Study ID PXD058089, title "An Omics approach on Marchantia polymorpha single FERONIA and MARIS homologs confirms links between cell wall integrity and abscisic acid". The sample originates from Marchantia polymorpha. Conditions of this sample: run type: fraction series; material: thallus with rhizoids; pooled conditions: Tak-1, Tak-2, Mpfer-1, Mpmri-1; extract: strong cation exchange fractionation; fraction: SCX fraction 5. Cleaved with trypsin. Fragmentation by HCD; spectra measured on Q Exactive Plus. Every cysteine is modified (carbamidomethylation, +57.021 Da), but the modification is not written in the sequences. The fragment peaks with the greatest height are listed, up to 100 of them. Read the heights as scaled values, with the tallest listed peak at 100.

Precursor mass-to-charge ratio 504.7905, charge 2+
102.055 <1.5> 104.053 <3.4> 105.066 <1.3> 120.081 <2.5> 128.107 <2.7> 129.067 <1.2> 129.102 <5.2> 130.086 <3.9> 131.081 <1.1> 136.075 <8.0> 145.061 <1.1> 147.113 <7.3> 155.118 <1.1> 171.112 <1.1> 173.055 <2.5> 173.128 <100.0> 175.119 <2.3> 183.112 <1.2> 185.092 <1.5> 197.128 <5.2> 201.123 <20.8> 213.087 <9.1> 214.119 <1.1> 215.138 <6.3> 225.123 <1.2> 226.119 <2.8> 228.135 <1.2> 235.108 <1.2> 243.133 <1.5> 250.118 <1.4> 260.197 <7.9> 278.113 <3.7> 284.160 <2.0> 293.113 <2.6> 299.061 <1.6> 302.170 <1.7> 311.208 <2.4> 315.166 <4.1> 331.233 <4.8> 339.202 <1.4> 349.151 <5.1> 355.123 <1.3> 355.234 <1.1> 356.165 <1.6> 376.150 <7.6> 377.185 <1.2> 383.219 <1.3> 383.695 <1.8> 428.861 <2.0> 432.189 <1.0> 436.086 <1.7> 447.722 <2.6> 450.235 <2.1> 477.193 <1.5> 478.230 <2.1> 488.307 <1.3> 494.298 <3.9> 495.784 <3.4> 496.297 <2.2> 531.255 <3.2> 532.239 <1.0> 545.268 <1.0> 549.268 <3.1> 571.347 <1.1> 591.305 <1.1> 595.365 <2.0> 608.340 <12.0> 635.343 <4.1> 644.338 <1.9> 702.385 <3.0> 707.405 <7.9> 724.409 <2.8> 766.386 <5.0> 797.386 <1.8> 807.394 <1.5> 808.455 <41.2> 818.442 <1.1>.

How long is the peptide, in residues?
Peptide length = 9 residues.

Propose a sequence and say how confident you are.
1. SITVNYALK - 99%

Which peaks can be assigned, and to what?
129.102 (y1-H2O), 130.086 (y1-NH3), 136.075 (Y immonium), 147.113 (y1), 173.128 (a2), 183.112 (b2-H2O), 197.128 (int. IT-H2O), 201.123 (b2), 214.119 (int. VN), 215.138 (int. IT), 235.108 (int. YA), 250.118 (int. NY-CO), 260.197 (y2), 278.113 (int. NY), 284.160 (b3-H2O), 302.170 (b3), 315.166 (int. TVN), 331.233 (y3), 349.151 (int. NYA), 478.230 (int. TVNY), 494.298 (y4), 495.784 (parent-H2O^2), 608.340 (y5), 707.405 (y6), 808.455 (y7)